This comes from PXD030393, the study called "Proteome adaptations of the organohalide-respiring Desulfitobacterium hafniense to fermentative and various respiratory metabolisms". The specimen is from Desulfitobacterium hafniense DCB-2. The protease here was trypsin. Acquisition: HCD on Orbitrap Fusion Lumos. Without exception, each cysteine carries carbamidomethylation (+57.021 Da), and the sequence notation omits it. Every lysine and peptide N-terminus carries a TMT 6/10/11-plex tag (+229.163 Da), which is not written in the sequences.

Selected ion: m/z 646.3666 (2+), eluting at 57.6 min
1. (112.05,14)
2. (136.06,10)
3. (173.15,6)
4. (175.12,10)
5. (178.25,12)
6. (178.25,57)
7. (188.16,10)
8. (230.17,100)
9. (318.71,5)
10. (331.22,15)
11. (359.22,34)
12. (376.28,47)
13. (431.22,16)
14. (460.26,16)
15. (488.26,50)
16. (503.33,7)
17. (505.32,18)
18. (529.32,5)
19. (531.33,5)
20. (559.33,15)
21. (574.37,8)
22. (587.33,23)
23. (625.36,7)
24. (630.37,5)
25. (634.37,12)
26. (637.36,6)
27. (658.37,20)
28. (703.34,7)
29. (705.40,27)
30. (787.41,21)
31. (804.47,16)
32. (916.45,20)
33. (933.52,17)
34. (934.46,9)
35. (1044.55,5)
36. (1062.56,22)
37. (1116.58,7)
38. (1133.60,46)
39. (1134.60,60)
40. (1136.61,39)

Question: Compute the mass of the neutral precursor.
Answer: 1290.719 Da, calculated as (m/z − 1.00728) × 2.

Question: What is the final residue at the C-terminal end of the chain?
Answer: It is lysine (K).

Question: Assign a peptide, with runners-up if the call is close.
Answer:
1. EEVAEEK (99%)

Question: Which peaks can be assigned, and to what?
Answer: y1 376.28; y2 505.32; y3 634.37; y4 705.40; y5 804.47; y6 933.52; b1 359.22; b2 488.26; b3 587.33; b4 658.37; b5 787.41; b6 916.45; a1 331.22; a2 460.26; a3 559.33; a4 630.37; precursor-H2O(2+) 637.36; intact tag 230.17

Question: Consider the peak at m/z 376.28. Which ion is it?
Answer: The identity of the m/z 376.28 peak is y1: the last residue (K), charge 1+.

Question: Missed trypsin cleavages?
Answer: No.

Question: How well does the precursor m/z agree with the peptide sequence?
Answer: The m/z calculates to 646.3609, so the error is +8.8 ppm.

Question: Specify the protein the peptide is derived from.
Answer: Large-conductance mechanosensitive channel (mscL, B8FTI4), residues 115 to 121.